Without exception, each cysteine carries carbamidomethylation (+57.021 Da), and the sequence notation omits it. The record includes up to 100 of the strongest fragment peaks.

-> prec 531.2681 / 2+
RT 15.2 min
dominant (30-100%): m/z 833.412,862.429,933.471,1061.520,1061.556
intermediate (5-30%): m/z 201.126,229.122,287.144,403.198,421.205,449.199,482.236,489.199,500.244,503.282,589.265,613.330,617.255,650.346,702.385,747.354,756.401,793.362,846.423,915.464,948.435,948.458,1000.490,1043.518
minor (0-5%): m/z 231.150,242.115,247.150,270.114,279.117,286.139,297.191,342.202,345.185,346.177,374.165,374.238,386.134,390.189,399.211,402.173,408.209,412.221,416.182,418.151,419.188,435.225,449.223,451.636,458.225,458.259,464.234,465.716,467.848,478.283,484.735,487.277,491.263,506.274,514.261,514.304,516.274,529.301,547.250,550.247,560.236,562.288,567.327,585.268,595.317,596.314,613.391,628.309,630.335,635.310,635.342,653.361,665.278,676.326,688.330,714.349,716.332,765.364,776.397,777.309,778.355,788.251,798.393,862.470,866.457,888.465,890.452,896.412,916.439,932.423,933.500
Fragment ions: 500.244 = y4, 613.330 = y5 +I, 776.397 = y6 +Y, 833.412 = y7 +G, 948.435 = y8 +D, 229.122 = b2 +LD, 286.139 = b3 +G, 449.199 = b4 +Y, 562.288 = b5 +I, 778.355 = b7 +TD, 482.236 = y4-H2O, 242.115 = y4-NH3 2+, 595.317 = y5-H2O, 596.314 = y5-NH3, 408.209 = y7-H2O 2+, 465.716 = y8-H2O 2+, 201.126 = a2, 421.205 = a4, 1061.520 = precursor, 435.225 = int(GYIT), 458.259 = int(ITDK)
Sequence: LDGYITDKH
Chance of being right: 0.99
PTMs: none | Formula: C47H72N12O16 | Monoisotopic mass: 1060.5189 Da | Share of listed intensity explained: 33% | Bond coverage: 6 of 8 | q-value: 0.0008 | Source protein: OAR protein (CCNA_00974, A0A0H3C6X0) | Residues: 356-364 | Organism: Caulobacter vibrioides | Peptide ends: one end was not made by the enzyme

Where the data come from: Organism(s): Caulobacter vibrioides NA1000. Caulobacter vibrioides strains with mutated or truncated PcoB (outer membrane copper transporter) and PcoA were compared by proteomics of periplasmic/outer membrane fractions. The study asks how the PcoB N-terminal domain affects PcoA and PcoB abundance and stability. Experimental condition: strain: NA1000; medium: PYE. Cleavage enzyme: trypsin. The spectra were recorded on timsTOF Pro.